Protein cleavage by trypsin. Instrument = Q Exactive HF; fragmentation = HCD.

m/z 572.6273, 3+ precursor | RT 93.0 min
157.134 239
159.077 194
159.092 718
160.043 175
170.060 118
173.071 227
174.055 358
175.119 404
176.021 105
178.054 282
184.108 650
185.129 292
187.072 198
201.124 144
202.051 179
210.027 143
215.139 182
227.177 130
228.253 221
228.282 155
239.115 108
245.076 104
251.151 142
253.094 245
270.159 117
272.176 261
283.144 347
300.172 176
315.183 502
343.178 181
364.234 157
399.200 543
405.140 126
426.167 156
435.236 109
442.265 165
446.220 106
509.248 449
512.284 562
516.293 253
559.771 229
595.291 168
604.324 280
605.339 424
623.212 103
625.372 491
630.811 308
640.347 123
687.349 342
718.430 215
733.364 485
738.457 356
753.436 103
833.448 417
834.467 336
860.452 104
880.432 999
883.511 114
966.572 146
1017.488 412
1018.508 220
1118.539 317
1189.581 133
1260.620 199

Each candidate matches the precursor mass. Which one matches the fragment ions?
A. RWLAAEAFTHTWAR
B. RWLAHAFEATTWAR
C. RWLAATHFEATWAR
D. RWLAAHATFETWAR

C, i.e. RWLAATHFEATWAR.

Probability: 0.90
Peaks accounted for:
159.09 immonium W
175.12 y1
509.25 y8 2+
559.77 y9 2+
595.29 y10 2+
604.32 y5
630.81 y11 2+
687.35 y12 2+
733.36 y6
880.43 y7
1017.49 y8
1118.54 y9
1189.58 y10
1260.62 y11